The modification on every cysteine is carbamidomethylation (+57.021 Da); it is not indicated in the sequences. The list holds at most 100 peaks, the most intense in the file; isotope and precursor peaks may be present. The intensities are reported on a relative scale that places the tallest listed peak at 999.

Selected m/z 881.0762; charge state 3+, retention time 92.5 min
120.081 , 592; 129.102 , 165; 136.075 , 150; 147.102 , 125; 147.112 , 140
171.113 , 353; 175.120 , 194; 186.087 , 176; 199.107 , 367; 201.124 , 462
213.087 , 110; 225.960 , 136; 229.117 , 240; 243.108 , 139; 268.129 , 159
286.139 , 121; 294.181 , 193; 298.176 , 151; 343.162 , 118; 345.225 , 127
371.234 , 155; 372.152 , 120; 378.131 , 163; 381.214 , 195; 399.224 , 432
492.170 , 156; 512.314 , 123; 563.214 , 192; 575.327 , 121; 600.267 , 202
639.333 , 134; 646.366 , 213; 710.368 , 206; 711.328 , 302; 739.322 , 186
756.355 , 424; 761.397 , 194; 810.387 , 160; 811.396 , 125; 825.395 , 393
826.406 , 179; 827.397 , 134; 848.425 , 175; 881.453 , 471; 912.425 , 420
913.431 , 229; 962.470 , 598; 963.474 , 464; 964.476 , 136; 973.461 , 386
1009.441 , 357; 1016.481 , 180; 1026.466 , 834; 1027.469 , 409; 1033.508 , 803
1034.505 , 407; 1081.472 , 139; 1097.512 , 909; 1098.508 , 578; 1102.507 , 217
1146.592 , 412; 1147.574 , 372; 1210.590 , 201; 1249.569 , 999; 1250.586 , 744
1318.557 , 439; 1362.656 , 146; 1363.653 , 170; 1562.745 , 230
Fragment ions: 120.081 imm(F), 171.113 internal VA, 175.120 y1, 186.087 internal AN, 201.124 a2, 229.117 b2, 243.108 internal NQ, 343.162 b3, 345.225 y3, 372.152 internal ENQ, 378.131 internal FDD, 492.170 internal NFDD, 600.267 b5, 639.333 y5, 646.366 y6-CH4SO, 710.368 y6, 739.322 b7-NH3, 756.355 b7, 761.397 y7-CH4SO, 825.395 y7, 826.406 y7 13C, 827.397 b8, 848.425 y8-CH4SO, 912.425 y8, 913.431 y8 13C, 962.470 y9-CH4SO, 963.474 y9-CH4SO 13C, 964.476 y9-CH4SO 13C2, 1009.441 y9-NH3, 1026.466 y9, 1027.469 y9 13C, 1033.508 y10-CH4SO, 1034.505 y10-CH4SO 13C, 1097.512 y10, 1098.508 y10 13C, 1146.592 y11-CH4SO, 1210.590 y11, 1318.557 b12
Best candidate: VENQEGVANFDDILANSDAFM(ox)VAR (very high)
Theoretical neutral mass: 2640.2126 Da
Explained intensity: 62%
Bonds covered: 15 of 23
Organism: Solanum lycopersicum
Residues the ladder does not order: V1-E2, Q4-E5, G6-V7, N9-D12, F20-M21, V22-A23
Another precursor seems to contribute: TPSLIFEYVNSTDFK, 2+, precursor 880.94. Ions: 147.112 y1, 199.107 b2, 286.139 b3, 294.181 y2, 399.224 b4, 711.328 y6, 973.461 y8, 1102.507 y9, 1249.569 y10, 1362.656 y11

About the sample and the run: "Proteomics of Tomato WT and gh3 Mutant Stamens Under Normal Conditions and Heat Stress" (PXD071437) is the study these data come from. Sample from Solanum lycopersicum. Sample details: strain: Micro-Tom; material: stamens from 10 mm floral buds. The protein sample was treated with trypsin for digestion. The mass spectrometer used for acquisition was Q Exactive.